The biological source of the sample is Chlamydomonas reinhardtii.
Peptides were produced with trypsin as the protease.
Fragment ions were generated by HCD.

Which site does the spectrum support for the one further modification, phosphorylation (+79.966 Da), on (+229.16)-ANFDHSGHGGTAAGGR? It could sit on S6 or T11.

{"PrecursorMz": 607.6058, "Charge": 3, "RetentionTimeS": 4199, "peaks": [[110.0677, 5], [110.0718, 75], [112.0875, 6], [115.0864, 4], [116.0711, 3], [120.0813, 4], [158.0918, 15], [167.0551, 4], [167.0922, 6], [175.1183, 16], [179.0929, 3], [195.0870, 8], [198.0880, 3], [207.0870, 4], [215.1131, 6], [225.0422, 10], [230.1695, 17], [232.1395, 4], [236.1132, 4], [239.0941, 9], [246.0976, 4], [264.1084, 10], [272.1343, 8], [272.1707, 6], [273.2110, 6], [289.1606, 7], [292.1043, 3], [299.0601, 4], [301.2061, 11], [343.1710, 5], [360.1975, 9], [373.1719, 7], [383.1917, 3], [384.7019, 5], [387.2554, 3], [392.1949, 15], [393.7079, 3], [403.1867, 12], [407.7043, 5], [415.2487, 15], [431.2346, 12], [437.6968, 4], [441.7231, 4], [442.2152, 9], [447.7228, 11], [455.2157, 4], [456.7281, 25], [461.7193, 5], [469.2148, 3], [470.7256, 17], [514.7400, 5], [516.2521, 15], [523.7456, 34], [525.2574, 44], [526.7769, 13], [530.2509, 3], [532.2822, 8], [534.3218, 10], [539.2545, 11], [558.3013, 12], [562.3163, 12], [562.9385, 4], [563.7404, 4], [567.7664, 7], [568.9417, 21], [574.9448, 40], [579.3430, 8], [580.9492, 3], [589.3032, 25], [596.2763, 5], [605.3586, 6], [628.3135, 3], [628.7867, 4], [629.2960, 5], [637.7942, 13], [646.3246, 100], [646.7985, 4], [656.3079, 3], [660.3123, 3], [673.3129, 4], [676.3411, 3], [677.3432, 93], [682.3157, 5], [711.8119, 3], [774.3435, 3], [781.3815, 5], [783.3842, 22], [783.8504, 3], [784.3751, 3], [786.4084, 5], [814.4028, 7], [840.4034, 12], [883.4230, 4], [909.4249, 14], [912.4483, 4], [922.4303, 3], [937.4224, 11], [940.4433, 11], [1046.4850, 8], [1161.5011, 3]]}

With the modification at S6, the peptide reads (+229.16)-ANFDHS(+79.97)GHGGTAAGGR. Evidence: y(7)+ at 589.3032, y(8)+ at 646.3246 and y(9)+ at 783.3842. Fits S6. Does not fit T11.

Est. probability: 0.99
Fragment assignments:
y(8)+	646.3246
b(4)+	677.3432
imm. H	110.0718
precursor-H3PO4+++	574.9448
y(12)-H3PO4++	523.7456
y(7)+	589.3032
y(9)+	783.3842
cleaved tag	230.1695
b(7)-H3PO4++	470.7256
y(1)+	175.1183
y(1)-NH3+	158.0918
y(9)++	392.1949
b(2)+	415.2487
y(11)-H3PO4+	909.4249
y(5)+	431.2346
y(10)+	840.4034
b(3)+	562.3163
b(8)-H3PO4++	539.2545
b(7)-H3PO4+	940.4433
b(1)+	301.2061
a(3)+	534.3218
y(4)+	360.1975
b(6)-H3PO4++	442.2152
internal GH	195.0870
y(3)-NH3+	272.1343
y(12)-H3PO4+	1046.4850
y(6)+	532.2822
b(5)+	814.4028
y(3)+	289.1606
b(9)-H3PO4++	567.7664
internal GH-CO	167.0922
y(2)-NH3+	215.1131
a(1)+	273.2110
imm. R-NH3	112.0875
b(5)++	407.7043
y(4)-NH3+	343.1710
b(10)-H3PO4++	596.2763
b(12)-H3PO4++	682.3157
a(5)+	786.4084
y(8)-NH3+	629.2960
y(11)-H3PO4++	455.2157
imm. F	120.0813
b(11)-H3PO4++	646.7985
b(6)-H3PO4+	883.4230
y(2)+	232.1395
y(15)-H3PO4++	711.8119
y(8)-H2O+	628.3135
y(9)-H2O++	383.1917
b(4)-NH3+	660.3123
a(2)+	387.2554
y(13)-H3PO4+	1161.5011